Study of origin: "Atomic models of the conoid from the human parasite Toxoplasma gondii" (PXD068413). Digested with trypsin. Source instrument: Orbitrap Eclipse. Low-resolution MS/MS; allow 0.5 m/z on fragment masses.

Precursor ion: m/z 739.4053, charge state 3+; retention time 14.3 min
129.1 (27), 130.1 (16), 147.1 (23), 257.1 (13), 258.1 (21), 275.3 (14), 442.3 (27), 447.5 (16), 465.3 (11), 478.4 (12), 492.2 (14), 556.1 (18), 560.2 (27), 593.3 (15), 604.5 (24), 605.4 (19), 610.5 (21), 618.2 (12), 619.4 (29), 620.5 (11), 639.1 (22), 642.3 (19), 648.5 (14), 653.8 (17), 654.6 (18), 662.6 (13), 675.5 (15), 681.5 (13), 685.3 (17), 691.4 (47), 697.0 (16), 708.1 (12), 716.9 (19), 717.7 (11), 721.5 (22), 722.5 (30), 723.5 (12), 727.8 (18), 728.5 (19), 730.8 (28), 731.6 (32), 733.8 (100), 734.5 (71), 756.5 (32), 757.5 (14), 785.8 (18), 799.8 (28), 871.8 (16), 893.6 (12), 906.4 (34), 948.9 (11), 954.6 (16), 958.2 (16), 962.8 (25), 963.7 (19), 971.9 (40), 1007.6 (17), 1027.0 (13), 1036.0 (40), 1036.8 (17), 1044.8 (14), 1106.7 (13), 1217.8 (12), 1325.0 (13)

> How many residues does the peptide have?
21 residues long.

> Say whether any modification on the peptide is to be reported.
No modification to report.

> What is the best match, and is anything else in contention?
RALKGQTAGVQVNHHGSSLQK, 99%

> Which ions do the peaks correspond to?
{"733.8": "precursor-H2O+++", "971.9": "b19++", "1036.0": "b20++", "906.4": "b18-H2O++", "756.5": "y7", "731.6": "y14++", "619.4": "y6", "799.8": "b15++", "442.3": "b9++ or b13+++", "129.1": "a1 or y1-H2O", "147.1": "y1", "258.1": "y2-NH3", "610.5": "b18+++", "654.6": "b6", "556.1": "b11++", "1007.6": "y9", "447.5": "y8++", "871.8": "b17++", "492.2": "b10++", "757.5": "y7 isotope", "275.3": "y2", "1106.7": "y10", "662.6": "b13++", "257.1": "y2-H2O", "893.6": "y8", "618.2": "y11++", "620.5": "y6 isotope"}

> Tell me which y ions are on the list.
y1, y2, y6, y7, y8, y9, y10, y11 and y14.